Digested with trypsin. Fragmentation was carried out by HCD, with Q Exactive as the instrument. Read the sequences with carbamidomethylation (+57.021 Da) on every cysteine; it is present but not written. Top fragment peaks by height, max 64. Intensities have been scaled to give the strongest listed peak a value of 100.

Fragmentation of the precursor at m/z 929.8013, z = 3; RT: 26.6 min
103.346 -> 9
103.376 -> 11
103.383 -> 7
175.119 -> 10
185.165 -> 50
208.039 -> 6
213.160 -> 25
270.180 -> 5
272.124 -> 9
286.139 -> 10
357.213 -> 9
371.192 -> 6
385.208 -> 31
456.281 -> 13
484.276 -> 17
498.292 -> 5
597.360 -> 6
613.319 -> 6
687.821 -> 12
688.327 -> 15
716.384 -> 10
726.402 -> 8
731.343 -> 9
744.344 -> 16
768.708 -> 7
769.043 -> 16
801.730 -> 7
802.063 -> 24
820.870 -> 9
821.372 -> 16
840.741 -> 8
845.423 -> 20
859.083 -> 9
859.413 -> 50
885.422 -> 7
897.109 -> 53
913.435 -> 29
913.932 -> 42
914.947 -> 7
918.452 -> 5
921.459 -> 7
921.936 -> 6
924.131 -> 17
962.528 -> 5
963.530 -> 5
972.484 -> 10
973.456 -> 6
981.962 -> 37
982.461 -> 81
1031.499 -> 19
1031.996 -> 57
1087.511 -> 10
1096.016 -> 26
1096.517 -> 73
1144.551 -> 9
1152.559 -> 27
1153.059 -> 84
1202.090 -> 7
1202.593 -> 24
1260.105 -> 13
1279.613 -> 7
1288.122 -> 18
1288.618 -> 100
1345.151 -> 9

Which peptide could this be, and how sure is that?
VLGDVIEVHGKHEERQ(+0.98)DEHGFISR
Confidence in the match: highly likely, 90%

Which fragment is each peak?
175.119  y1
185.165  a2
213.160  b2
270.180  b3
272.124  GDV internal
286.139  LGD internal
357.213  a4
385.208  b4
456.281  a5
484.276  b5
597.360  b6
687.821  y11++
688.327  y11++ iso1
716.384  y6
726.402  b7
820.870  y13++
821.372  y13++ iso1
845.423  y7
859.083  y22+++
913.435  y15++
913.932  y15++ iso1
962.528  b9
963.530  b9 iso1
973.456  y16-NH3++
981.962  y16++
982.461  y16++ iso1
1031.499  y17++
1087.511  y18-NH3++
1096.016  y18++
1096.517  b19-NH3++
1152.559  y19++
1202.090  y20++
1279.613  y22-NH3++
1288.122  y22++